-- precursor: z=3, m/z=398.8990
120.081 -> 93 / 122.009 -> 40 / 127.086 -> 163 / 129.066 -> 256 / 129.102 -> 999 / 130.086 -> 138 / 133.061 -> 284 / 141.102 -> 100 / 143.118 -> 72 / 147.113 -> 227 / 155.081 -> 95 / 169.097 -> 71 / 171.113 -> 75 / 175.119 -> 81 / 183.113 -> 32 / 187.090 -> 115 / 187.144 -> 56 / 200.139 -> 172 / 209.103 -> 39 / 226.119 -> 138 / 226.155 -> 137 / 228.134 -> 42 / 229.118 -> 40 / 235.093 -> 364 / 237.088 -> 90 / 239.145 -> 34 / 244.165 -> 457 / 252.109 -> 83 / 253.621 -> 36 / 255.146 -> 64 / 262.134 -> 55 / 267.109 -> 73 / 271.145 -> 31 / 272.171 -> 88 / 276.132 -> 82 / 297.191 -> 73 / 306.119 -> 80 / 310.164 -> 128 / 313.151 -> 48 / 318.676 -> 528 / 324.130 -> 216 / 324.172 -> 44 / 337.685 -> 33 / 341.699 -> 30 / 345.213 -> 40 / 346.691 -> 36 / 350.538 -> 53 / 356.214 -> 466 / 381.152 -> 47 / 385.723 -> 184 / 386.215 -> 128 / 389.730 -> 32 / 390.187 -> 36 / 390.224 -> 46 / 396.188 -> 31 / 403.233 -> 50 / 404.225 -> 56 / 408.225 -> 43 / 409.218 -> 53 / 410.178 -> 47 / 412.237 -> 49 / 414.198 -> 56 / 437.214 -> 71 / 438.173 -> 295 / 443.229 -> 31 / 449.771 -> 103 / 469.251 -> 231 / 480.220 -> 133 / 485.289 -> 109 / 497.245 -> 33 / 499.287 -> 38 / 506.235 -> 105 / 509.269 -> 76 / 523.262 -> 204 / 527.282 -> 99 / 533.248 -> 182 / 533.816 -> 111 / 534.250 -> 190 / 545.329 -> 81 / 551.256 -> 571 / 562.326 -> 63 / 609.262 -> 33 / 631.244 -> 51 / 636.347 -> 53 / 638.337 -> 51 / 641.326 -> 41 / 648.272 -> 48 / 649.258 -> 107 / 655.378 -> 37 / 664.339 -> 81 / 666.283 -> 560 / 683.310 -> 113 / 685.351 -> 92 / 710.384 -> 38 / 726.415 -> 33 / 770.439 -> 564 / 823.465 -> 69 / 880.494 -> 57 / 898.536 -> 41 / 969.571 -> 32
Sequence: AGPAKPQSTLPK - 0.99
Formula: C53H91N15O16
Explained intensity: 36%
Bond coverage: 8 of 11
Precursor neutral mass: 1193.675 Da
Peak labels: 129.07 [b2]; 129.10 [y1-H2O]; 130.09 [y1-NH3]; 147.11 [y1]; 226.12 [b3]; 226.16 [y2-H2O]; 244.17 [y2]; 297.19 [int. PAK]; 313.15 [int. PQS]; 356.21 [y10³⁺]; 385.72 [y7²⁺]; 408.23 [b5-NH3]; 414.20 [int. PQST]; 449.77 [y8²⁺]; 485.29 [y9²⁺]; 527.28 [int. PQSTL]; 533.82 [y10²⁺]; 545.33 [y5]; 562.33 [y11²⁺]; 655.38 [y6-H2O]; 770.44 [y7]; 898.54 [y8]; 969.57 [y9]

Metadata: The material is from Marchantia polymorpha. Digestion was done with trypsin. Setup: Orbitrap Exploris 480, HCD.